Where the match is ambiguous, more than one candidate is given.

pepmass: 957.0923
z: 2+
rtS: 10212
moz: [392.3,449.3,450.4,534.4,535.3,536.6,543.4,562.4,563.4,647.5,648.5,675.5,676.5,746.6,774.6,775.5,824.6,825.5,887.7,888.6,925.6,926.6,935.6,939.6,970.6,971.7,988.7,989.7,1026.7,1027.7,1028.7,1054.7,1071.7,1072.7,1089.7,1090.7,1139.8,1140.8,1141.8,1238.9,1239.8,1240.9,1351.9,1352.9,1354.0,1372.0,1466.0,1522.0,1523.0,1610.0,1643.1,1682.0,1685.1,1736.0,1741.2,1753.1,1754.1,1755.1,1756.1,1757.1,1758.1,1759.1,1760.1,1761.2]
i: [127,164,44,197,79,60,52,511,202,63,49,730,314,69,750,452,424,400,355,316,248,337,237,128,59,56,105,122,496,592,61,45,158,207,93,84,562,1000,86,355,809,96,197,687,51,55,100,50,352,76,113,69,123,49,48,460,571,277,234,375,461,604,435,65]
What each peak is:
543.4 y5
824.6 y8
925.6 y9
1026.7 y10
1139.8 y11
1238.9 y12
1351.9 y13
1522.0 y15
392.3 b1
449.3 b2
562.4 b3
675.5 b4
774.6 b5
887.7 b6
988.7 b7
1089.7 b8
970.6 b7-H2O
1071.7 b8-H2O
1072.7 b8-NH3
1352.9 b11-H2O
534.4 a3
647.5 a4
746.6 a5
450.4 b2 iso1
563.4 b3 iso1
676.5 b4 iso1
775.5 b5 iso1
1354.0 b11-H2O iso1
Peptide: [TMTpro]-SGLLVLTTPLASLAPR
Assignment confidence: firm, 99%
Modified residues: a TMTpro tag on the N-terminus | Calculated monoisotopic mass: 1912.1682 Da | Explained intensity: 46% | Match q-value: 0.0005 | Species: Homo sapiens | Observed mass: 1912.170 Da | Order not shown by the fragments: P9-A11, S12-R16

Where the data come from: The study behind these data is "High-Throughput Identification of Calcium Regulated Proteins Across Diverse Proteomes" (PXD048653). Sample: Homo sapiens. The sample: strain: HEK293T; material: cell lysate, soluble fraction after heating; treatment: thermal gradient 42-62 °C (PISA); fraction: 2. The digest was prepared with trypsin. Mass spectrometer: Orbitrap Eclipse. Fragmentation method: CID. The fragment scans are low resolution (about ±0.5 m/z).